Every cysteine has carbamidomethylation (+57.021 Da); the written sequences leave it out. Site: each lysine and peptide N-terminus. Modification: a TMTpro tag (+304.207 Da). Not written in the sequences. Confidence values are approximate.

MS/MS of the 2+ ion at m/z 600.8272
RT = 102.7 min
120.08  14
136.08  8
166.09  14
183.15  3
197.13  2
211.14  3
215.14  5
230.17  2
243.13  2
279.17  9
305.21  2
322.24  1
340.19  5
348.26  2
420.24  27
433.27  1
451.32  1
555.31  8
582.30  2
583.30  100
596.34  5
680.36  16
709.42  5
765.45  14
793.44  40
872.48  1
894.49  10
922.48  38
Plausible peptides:
1) DYPLELF: 99%
Chemical formula: C52[13C]7H86N8[15N]2O16 | Monoisotopic mass: 1199.6399 Da | Explained intensity: 93% | Bond coverage: 6 of 6 | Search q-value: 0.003 | Protein match: 2-oxoisovalerate dehydrogenase subunit alpha, mitochondrial (Bckdha, P11960) | Location: 164-170 | Termini: one end was not made by the enzyme
Matched peaks: 120.08 Imm-F, 136.08 Imm-Y, 166.09 y1, 183.15 int. PL-CO, 211.14 int. PL, 215.14 int. LE-CO, 243.13 int. LE, 279.17 y2, 305.21 whole tag, 340.19 int. PLE, 420.24 b1, 555.31 a2, 583.30 b2, 680.36 b3, 765.45 a4, 793.44 b4, 894.49 a5, 922.48 b5

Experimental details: Material from Rattus norvegicus was analysed. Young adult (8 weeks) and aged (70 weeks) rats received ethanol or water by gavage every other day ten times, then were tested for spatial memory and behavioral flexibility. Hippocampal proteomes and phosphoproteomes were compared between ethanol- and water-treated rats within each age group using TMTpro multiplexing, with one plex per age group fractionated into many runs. Recorded for this sample: material: hippocampus; time: young adult (8 weeks old at start); tmt mix: ethanol gavage and water gavage rats; fraction: 21. Enzymatic digestion was performed using trypsin. Tandem mass spectra were obtained on Q Exactive HF.